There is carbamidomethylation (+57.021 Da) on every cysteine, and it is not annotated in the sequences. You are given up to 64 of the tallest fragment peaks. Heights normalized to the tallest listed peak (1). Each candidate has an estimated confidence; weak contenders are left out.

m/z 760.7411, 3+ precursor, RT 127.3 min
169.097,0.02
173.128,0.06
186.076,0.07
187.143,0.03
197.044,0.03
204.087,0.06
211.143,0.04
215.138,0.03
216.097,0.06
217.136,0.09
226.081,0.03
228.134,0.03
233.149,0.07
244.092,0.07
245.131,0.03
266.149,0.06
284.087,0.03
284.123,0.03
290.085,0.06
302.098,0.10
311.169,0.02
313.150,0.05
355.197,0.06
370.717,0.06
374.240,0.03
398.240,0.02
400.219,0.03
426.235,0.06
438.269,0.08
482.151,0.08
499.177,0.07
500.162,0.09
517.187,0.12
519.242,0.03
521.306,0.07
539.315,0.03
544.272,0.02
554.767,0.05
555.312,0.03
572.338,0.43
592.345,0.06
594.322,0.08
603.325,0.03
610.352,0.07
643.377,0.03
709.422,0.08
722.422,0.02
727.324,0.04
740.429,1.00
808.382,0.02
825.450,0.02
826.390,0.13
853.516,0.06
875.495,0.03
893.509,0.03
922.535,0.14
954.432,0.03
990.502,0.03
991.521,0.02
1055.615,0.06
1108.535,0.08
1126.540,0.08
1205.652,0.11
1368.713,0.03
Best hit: N[Deamidated]GESQPLVQTAVTTIPAPTNLK, 0.95
Modified residues: deamidation on N1
Calculated monoisotopic mass: 2279.2009 Da
Mass error: +0.3 ppm
Explained intensity: 66%
Residues the ladder does not order: N1-E3, S4-Q5, P6-L7, Q9-A11, P18-T19, N20-K22
Interpreted peaks:
169.097,0.02 [int PA]
173.128,0.06 [?]
186.076,0.07 [?]
187.143,0.03 [int TI-CO]
197.044,0.03 [?]
204.087,0.06 [?]
211.143,0.04 [int PL]
215.138,0.03 [int TI]
216.097,0.06 [int SQ]
217.136,0.09 [?]
226.081,0.03 [?]
228.134,0.03 [int VQ]
233.149,0.07 [?]
244.092,0.07 [?]
245.131,0.03 [?]
266.149,0.06 [int PAP]
284.087,0.03 [b3-H2O]
284.123,0.03 [?]
290.085,0.06 [?]
302.098,0.10 [b3]
311.169,0.02 [?]
313.150,0.05 [int SQP]
355.197,0.06 [?]
370.717,0.06 [y7²⁺]
374.240,0.03 [y3]
398.240,0.02 [?]
400.219,0.03 [int VQTA]
426.235,0.06 [int SQPL]
438.269,0.08 [int QPLV]
482.151,0.08 [?]
499.177,0.07 [b5-H2O]
500.162,0.09 [b5-NH3]
517.187,0.12 [b5]
519.242,0.03 [?]
521.306,0.07 [?]
539.315,0.03 [int PLVQT]
544.272,0.02 [?]
554.767,0.05 [?]
555.312,0.03 [y5-NH3]
572.338,0.43 [y5]
592.345,0.06 [?]
594.322,0.08 [int PAPTNL]
603.325,0.03 [?]
610.352,0.07 [int PLVQTA]
643.377,0.03 [y6]
709.422,0.08 [?]
722.422,0.02 [y7-H2O]
727.324,0.04 [b7]
740.429,1.00 [y7]
808.382,0.02 [b8-H2O]
825.450,0.02 [?]
826.390,0.13 [b8]
853.516,0.06 [y8]
875.495,0.03 [?]
893.509,0.03 [?]
922.535,0.14 [?]
954.432,0.03 [?]
990.502,0.03 [?]
991.521,0.02 [?]
1055.615,0.06 [y10]
1108.535,0.08 [b11-H2O]
1126.540,0.08 [b11]
1205.652,0.11 [?]
1368.713,0.03 [?]

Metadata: Peptides were generated by digestion with trypsin. Instrument = Q Exactive Plus.